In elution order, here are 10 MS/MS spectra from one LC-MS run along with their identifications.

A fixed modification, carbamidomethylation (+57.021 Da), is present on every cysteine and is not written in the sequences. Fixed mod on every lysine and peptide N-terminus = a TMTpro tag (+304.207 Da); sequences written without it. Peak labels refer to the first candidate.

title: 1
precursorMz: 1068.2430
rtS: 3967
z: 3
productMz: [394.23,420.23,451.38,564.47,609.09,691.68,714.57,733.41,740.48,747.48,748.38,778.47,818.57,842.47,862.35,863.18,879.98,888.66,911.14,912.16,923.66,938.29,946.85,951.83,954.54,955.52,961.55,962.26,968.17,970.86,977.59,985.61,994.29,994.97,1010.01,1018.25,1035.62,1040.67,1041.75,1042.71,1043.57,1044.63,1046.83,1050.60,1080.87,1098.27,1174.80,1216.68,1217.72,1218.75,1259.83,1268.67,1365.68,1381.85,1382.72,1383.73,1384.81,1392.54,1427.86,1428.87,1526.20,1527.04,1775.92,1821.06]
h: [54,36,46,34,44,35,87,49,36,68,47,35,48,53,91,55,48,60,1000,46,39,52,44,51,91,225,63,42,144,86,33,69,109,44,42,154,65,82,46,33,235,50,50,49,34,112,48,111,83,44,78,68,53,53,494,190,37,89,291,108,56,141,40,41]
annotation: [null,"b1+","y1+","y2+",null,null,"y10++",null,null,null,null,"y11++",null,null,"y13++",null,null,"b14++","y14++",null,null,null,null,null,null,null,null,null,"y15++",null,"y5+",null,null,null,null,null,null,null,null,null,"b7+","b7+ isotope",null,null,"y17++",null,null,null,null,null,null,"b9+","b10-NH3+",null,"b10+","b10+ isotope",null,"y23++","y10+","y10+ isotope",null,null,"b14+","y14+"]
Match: DPPAETQPQNPPAQPAPNAWQVIK (probable)
Calculated mass: 3201.7068 Da
Protein match: Putative lipid scramblase CLPTM1 (CLPTM1, O96005)
Location: 34-57

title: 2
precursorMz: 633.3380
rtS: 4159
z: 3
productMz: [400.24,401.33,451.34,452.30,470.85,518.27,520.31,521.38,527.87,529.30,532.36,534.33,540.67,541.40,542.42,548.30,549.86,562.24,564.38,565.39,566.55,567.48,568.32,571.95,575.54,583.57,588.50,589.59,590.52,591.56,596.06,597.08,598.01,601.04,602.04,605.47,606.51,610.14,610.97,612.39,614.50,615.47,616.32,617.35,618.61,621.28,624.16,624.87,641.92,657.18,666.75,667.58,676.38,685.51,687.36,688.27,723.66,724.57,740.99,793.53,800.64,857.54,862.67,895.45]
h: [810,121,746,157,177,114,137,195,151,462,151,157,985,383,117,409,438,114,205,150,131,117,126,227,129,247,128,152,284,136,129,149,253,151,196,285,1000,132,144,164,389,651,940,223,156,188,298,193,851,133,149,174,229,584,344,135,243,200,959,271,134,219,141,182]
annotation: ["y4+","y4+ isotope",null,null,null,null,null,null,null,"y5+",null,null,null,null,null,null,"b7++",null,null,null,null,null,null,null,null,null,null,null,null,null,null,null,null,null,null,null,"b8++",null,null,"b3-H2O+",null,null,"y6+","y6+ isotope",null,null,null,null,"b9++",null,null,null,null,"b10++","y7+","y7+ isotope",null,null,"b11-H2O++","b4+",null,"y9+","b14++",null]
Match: DPIYFTGLASEPGAR (confident)
Calculated mass: 1896.9906 Da
Protein match: Sortilin (SORT1, Q99523)
Location: 565-579

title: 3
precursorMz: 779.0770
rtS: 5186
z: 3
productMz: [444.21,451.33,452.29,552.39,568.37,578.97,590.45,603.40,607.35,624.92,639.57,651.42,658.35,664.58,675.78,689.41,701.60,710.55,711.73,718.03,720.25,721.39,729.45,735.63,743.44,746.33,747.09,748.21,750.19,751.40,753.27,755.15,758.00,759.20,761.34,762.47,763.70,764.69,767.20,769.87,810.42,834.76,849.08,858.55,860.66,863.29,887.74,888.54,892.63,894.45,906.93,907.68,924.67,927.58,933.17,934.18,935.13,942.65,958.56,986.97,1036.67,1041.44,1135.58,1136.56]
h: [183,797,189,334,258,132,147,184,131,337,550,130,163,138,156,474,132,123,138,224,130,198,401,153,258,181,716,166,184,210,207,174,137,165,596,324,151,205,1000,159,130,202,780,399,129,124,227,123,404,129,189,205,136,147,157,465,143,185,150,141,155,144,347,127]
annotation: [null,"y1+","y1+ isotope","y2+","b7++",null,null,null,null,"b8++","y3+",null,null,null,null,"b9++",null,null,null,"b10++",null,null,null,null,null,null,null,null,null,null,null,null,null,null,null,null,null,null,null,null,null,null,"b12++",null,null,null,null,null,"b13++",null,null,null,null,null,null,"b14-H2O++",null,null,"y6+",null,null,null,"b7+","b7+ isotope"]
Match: WM[+15.9949]SPEAILEGDFSTK (probable)
Calculated mass: 2334.2063 Da
Protein match: Inactive tyrosine-protein kinase 7 (PTK7, Q13308)
Location: 972-986

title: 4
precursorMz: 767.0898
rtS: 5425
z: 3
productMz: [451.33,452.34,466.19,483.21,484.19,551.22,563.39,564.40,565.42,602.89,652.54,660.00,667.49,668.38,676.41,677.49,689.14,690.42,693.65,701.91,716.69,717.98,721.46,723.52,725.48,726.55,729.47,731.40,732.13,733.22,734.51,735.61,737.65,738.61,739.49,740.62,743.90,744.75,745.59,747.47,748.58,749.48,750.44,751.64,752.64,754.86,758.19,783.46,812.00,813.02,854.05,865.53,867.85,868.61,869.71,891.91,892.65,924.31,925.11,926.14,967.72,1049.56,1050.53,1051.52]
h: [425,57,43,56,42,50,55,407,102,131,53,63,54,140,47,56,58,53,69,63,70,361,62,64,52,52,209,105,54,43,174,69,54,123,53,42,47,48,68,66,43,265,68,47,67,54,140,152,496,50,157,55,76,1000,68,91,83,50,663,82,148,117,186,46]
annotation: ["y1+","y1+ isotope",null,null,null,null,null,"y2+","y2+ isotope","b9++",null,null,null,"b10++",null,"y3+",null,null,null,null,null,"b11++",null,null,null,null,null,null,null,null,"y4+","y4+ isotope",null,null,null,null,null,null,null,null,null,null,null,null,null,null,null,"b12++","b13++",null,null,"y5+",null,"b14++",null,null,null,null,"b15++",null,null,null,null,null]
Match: ESGPLESEAMVMGILK (probable)
Calculated mass: 2298.2460 Da
Protein match: DIS3-like exonuclease 2 (DIS3L2, Q8IYB7)
Location: 764-779

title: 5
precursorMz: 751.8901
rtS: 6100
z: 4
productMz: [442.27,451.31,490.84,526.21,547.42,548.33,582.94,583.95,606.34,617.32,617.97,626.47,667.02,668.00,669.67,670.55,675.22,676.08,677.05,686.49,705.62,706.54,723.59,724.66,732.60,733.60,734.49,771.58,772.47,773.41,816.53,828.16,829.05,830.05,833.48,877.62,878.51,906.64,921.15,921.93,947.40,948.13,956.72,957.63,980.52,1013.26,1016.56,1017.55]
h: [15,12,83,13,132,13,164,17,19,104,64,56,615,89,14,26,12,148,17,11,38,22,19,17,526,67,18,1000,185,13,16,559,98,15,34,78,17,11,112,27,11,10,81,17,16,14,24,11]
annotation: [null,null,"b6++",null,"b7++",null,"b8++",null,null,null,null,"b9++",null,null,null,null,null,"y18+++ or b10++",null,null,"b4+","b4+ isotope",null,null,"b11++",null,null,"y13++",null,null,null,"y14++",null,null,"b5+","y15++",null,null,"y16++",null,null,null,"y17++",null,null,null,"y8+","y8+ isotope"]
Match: DADVQFLASVLPPDTDPAFFEHLR (probable)
Calculated mass: 3003.5303 Da
Protein match: Nicotinate phosphoribosyltransferase (NAPRT, Q6XQN6)
Location: 74-97

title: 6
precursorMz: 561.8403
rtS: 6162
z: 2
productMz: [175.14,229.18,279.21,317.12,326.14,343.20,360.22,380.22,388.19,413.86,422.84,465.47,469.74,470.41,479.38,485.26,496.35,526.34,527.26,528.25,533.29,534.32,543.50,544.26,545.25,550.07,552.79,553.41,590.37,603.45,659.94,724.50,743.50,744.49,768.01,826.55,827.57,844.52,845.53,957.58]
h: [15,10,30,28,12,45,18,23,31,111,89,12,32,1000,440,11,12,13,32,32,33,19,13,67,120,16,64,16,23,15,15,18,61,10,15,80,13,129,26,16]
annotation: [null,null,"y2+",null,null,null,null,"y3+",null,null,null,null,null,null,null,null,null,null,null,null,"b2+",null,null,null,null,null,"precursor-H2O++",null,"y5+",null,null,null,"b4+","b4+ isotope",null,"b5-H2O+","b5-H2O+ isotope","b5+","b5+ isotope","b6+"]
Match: DLPLTLF (probable)
Calculated mass: 1121.6657 Da
Protein match: Ribokinase (RBKS, Q9H477)
Location: 316-322

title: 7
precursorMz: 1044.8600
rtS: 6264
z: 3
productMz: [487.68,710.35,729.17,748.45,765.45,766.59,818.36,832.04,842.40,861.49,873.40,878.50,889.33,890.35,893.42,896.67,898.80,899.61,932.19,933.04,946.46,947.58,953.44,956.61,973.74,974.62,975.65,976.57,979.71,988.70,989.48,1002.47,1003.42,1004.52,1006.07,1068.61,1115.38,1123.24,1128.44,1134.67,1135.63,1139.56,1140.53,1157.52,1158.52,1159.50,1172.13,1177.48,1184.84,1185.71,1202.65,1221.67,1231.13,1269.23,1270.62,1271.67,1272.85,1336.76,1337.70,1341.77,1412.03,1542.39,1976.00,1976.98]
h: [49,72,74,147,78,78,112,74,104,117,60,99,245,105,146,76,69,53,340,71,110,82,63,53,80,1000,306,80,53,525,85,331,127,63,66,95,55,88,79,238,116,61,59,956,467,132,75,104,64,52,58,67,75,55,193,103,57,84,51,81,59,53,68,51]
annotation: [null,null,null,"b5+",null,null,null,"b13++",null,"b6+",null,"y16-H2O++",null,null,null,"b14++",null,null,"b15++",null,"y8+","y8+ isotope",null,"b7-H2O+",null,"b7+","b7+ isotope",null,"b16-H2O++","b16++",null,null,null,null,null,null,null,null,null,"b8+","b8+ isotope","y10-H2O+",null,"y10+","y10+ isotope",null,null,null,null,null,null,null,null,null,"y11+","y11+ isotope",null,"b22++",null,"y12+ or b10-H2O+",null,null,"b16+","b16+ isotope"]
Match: GTSVVLICPQDGMEAIPNPFIQQQDA (probable)
Calculated mass: 3131.5592 Da
Protein match: U6 snRNA-associated Sm-like protein LSm7 (LSM7, Q9UK45)
Location: 78-103

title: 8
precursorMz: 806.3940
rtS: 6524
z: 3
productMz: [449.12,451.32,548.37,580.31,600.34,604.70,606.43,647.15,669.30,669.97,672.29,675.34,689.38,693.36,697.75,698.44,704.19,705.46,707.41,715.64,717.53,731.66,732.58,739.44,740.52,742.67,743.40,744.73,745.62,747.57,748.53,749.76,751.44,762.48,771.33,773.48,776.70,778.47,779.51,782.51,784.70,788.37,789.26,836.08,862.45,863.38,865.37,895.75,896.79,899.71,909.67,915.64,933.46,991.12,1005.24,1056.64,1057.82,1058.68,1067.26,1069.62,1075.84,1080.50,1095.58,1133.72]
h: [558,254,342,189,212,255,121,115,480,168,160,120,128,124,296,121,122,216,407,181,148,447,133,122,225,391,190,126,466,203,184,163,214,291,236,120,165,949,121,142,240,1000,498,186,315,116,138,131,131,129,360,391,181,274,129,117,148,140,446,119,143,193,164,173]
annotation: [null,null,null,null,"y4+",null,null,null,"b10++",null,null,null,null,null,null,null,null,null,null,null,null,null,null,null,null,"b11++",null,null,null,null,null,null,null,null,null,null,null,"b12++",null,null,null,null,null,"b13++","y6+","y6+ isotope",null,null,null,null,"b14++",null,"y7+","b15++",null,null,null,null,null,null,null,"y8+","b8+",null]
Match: LFTDGDAALEFADFYDFR (probable)
Calculated mass: 2416.1548 Da
Protein match: Cytoplasmic 60S subunit biogenesis factor ZNF622 (ZNF622, Q969S3)
Location: 333-350

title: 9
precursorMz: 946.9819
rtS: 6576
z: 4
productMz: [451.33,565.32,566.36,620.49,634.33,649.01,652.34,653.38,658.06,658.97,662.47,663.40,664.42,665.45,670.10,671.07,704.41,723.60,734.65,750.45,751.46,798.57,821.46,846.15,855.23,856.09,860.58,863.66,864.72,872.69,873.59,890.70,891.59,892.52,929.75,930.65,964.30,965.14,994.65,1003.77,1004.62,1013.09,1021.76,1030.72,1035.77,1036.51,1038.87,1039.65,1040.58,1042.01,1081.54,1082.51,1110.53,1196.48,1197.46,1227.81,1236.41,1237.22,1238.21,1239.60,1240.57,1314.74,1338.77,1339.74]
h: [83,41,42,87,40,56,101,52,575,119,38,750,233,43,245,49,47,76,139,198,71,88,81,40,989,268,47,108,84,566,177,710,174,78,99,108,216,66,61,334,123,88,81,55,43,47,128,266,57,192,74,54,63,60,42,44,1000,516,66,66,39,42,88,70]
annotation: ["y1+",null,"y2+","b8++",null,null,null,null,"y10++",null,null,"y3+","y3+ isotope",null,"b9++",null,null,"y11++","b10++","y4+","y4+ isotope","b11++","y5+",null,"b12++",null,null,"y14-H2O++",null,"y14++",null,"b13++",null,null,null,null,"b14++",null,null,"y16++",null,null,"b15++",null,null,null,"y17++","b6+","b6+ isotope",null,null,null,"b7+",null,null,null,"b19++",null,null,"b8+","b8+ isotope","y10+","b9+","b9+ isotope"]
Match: NPVNYFAEVEQIAFDPSNMPPGIEASPDK (confident)
Calculated mass: 3783.8951 Da
Protein match: Catalase (CAT, P04040)
Location: 321-349

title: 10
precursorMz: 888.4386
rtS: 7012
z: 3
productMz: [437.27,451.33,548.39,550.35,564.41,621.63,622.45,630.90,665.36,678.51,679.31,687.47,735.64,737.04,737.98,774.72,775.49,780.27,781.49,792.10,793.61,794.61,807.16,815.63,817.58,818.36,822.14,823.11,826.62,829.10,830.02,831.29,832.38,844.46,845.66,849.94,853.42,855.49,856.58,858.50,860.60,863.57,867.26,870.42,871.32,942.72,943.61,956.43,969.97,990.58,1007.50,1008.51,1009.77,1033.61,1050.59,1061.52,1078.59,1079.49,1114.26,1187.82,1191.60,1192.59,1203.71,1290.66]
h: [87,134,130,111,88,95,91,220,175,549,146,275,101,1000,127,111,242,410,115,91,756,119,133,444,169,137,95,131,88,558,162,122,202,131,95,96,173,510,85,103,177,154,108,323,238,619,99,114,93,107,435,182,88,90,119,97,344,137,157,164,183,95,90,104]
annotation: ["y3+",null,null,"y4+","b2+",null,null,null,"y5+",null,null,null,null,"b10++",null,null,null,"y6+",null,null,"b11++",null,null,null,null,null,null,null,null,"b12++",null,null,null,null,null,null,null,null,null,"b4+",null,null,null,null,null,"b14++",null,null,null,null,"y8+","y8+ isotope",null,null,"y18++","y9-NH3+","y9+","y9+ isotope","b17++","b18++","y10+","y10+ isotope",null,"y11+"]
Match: CVFM[+15.9949]DADTLVLANIDDLFDR (probable)
Calculated mass: 2662.2943 Da
Protein match: Glycogenin-1 (GYG1, P46976)
Location: 98-117

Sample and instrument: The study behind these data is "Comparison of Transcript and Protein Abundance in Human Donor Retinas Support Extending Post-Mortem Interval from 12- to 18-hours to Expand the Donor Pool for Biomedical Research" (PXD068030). Sample species: Homo sapiens. Experimental condition: material: retina (macular punch inferior to fovea); mixed in multiplex: post-mortem interval 12 h and 18 h, 7 donors; fraction: high pH fraction 27% acetonitrile. Proteins were subjected to digestion with trypsin. Fragmentation was carried out by CID, with Orbitrap Eclipse as the instrument. The fragment scans are low resolution (about ±0.5 m/z).